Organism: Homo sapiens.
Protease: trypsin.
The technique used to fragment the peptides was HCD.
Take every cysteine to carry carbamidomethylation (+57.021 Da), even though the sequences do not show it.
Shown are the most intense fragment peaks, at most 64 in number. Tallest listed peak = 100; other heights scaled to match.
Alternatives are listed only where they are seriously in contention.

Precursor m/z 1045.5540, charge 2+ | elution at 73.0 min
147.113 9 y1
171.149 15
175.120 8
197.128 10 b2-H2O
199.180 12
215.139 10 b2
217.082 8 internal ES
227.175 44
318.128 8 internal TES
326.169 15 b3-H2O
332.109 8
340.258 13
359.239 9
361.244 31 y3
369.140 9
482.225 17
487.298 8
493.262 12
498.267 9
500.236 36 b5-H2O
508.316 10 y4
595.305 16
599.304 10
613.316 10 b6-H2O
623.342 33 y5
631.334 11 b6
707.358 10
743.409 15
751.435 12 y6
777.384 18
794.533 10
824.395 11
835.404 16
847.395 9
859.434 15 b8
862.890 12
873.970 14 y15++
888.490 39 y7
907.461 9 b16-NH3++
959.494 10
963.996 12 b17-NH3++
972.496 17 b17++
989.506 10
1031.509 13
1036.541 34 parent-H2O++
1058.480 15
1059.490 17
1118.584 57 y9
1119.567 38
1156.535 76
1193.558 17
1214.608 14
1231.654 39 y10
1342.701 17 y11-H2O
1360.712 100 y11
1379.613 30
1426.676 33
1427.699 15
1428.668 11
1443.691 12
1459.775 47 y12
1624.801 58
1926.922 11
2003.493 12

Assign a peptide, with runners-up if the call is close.
ITESSLVEITEHKDFTLK, confident, 99%

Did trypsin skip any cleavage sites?
Uncut after K13; total 1.

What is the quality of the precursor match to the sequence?
The mass error is -0.4 ppm, as the calculated m/z is 1045.5544.